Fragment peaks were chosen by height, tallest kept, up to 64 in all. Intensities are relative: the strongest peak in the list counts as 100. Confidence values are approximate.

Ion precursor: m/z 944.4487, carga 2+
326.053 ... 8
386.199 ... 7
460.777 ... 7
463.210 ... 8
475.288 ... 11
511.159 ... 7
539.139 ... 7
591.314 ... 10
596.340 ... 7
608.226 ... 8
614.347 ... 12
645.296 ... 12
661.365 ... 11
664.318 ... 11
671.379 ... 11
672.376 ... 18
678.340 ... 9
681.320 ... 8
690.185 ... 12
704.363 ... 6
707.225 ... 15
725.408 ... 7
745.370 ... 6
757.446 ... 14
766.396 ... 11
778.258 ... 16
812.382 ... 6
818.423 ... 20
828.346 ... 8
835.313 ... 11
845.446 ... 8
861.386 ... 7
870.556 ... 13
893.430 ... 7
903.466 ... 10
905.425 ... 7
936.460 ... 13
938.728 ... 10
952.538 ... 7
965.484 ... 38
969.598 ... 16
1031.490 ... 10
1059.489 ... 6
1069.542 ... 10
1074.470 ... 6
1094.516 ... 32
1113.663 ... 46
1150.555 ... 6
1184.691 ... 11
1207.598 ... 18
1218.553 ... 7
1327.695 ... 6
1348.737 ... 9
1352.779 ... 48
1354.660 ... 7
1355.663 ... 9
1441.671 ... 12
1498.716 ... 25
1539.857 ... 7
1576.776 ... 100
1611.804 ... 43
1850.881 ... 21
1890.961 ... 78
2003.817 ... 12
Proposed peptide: EFIGSFLEM[+15.9949]FGPEGALK
Match probability: 0.90
Alternative assignments: -
Molecular formula: C88H130N18O26S; Monoisotopic mass: 1886.9124 Da; Mass error: -15.7 ppm; Intensity explained: 22%; Bonds covered: 8 of 16; Protein's organism: Homo sapiens; Measured neutral mass: 1886.883 Da
What each peak is:
- y6-H2O, 596.34
- y6, 614.35
- y7, 671.38
- b6, 681.32
- b8-H2O, 905.43
- y9, 965.48
- y10, 1094.52
- y11, 1207.60
- y12, 1354.66
- y12 M+1, 1355.66
- y14, 1498.72
- y15, 1611.80

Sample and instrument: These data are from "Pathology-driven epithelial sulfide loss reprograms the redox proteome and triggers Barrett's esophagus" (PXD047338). Sample: Homo sapiens. Digestion of the proteins employed trypsin. Instrument | timsTOF Pro 2.